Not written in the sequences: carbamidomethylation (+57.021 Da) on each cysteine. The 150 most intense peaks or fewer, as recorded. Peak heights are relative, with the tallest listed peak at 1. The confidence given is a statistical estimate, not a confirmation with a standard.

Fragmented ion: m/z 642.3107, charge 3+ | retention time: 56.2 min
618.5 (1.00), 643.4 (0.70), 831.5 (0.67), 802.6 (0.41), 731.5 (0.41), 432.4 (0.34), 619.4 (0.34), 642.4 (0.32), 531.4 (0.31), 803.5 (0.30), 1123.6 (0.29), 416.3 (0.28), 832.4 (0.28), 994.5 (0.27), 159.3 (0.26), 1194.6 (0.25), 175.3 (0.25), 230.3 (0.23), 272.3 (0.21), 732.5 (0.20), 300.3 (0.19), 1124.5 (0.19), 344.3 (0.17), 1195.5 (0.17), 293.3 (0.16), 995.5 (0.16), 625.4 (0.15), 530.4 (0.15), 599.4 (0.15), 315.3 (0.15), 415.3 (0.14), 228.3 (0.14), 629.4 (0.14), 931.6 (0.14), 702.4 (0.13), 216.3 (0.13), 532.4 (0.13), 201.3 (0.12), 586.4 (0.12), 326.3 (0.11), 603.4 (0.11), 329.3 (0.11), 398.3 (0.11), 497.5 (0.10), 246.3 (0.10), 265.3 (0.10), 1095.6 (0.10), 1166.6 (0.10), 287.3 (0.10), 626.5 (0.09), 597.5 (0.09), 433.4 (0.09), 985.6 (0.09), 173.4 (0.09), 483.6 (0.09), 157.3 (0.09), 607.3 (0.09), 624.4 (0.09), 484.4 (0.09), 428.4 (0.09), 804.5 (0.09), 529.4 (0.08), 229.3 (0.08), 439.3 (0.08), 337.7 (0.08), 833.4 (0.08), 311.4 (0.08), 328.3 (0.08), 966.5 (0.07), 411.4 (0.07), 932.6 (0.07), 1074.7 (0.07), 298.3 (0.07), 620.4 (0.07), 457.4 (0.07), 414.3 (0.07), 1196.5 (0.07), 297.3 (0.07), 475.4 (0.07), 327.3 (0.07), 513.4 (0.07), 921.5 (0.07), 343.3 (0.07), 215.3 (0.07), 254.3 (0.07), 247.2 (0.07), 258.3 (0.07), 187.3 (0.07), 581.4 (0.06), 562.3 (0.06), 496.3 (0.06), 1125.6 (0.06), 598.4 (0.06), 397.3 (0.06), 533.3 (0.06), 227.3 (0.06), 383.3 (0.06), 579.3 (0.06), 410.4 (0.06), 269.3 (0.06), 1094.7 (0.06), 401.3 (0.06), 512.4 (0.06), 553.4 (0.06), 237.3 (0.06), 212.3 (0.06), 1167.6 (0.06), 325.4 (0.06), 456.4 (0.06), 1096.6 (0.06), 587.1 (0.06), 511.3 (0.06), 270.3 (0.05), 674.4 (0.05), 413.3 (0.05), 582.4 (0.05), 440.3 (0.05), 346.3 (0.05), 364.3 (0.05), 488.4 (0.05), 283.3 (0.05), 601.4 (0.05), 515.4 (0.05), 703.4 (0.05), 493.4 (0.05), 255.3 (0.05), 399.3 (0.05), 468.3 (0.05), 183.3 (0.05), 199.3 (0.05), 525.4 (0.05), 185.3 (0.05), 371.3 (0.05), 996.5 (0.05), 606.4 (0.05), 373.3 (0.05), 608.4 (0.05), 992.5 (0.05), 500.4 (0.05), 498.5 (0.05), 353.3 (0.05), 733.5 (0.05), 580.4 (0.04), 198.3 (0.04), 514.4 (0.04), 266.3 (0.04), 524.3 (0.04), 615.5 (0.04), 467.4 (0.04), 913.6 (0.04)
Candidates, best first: {"SDERDVEYEALSVWAR": 0.99}
Modifications: none
Calculated monoisotopic mass: 1923.8963 Da
Explained intensity: 42%
Bonds covered: 11 of 15
Protein match: Uncharacterized protein (Tb10.70.1620, Q38B62)
Position in protein: 1072-1087
Species: Trypanosoma brucei
Observed mass: 1923.910 Da
Order not shown by the fragments: S1-D5
Identified fragments: imm. W = 159.3, y1 = 175.3, y2 = 246.3, y3-H2O = 414.3, y3-NH3 = 415.3, b7(2+) = 416.3, y3 = 432.4, y3 13C = 433.4, y4-H2O = 513.4, y4 = 531.4, y4 13C = 532.4, b9(2+) = 562.3, b5-NH3 = 586.4, b5 = 603.4, y5 = 618.5, y5 13C = 619.4, b6 = 702.4, b6 13C = 703.4, y6 = 731.5, y6 13C = 732.5, y7 = 802.6, b7 = 831.5, b7 13C = 832.4, y8 = 931.6, y8 13C = 932.6, b8 = 994.5, b8 13C = 995.5, y9 = 1094.7, b9 = 1123.6, b9 13C = 1124.5, b10 = 1194.6, b10 13C = 1195.5

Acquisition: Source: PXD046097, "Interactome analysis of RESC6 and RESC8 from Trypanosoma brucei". This sample is of Trypanosoma brucei origin. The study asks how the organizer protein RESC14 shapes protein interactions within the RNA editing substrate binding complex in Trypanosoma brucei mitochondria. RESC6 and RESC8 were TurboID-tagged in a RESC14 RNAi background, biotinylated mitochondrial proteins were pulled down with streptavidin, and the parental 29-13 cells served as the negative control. Sample details: strain: procyclic form 29-13; material: mitochondrial extract; extract: streptavidin pulldown of biotinylated proteins; genotype: RESC8-TurboID, RESC14 RNAi. Proteolysis: trypsin. Instrument: Orbitrap Fusion Lumos, HCD. The fragment scans are low resolution (about ±0.5 m/z).